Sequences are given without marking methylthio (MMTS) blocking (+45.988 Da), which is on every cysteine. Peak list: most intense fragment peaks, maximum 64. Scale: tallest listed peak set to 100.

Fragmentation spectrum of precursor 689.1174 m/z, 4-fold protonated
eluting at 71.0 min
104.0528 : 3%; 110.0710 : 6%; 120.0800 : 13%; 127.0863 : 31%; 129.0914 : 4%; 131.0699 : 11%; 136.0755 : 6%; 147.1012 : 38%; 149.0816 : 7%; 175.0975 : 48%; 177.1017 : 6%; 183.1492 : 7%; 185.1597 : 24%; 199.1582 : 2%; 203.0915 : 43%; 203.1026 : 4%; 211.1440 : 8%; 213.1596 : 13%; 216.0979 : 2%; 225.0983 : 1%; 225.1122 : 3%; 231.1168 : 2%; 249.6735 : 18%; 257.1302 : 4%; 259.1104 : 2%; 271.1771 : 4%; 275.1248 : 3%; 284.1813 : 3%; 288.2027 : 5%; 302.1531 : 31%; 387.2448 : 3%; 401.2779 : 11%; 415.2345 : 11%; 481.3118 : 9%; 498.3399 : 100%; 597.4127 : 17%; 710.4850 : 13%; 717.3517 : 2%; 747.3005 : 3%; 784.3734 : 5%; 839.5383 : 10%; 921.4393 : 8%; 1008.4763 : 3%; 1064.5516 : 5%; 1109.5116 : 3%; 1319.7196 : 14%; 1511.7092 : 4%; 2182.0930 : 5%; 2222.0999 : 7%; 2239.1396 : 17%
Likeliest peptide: AMVLVGFSQNLHHSTYEELVPLIR
Assignment confidence: fairly high, 90%
Alternatives: nothing close
Modifications: none | Chemical formula: C125H197N33O35S | Calculated monoisotopic mass: 2752.4371 Da | Mass error: +1.2 ppm | Matched intensity: 50% | Cleavages seen: 8 of 23 | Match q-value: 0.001 | Source protein: Serum albumin 2-like (alb2, A0AAD8GI69) | Protein positions: 47-70 | Observed mass: 2752.440 Da | Order taken from the database: A1-V3, V5-H13, S14-E17, P21-L22, I23-R24
Annotated peaks: y(4) 498.34, b(3) 302.15, y(4)++ 249.67, y(5) 597.41, y(11) 1319.72, imm(F) 120.08, y(6) 710.49, int VL 213.16, b(4) 415.23, y(7) 839.54, y(4)-NH3 481.31, int PL 211.14, int PL-CO 183.15, imm(H) 110.07, imm(Y) 136.08, y(2) 288.20, y(2)-NH3 271.18, a(4) 387.24, int HH 275.12, imm(M) 104.05, int MV 231.12, int SQ 216.10, int HS 225.10

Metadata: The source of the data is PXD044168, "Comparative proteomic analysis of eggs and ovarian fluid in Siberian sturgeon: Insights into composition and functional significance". Sample species: Acipenser baerii. Enzymatic digestion was performed using trypsin. Mass spectrometer used: Orbitrap Exploris 480.